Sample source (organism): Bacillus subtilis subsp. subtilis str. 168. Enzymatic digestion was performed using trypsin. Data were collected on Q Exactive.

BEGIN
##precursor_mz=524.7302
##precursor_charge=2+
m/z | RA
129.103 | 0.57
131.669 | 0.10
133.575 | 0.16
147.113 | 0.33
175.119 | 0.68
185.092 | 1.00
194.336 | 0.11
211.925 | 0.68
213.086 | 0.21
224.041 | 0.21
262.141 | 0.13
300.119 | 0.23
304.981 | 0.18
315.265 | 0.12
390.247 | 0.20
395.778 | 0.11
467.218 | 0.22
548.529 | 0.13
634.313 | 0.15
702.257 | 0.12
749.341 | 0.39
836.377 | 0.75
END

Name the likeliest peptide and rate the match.
1) DPSDEDRKS: 99%

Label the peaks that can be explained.
a2 = 185.092, y7 = 836.377, y6 = 749.341, b3 = 300.119, y8++ = 467.218, b2 = 213.086, y3 = 390.247, y5 = 634.313

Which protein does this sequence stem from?
Flotillin-like protein FloA (floA, P54466), residues 323 to 331.

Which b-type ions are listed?
b2 and b3.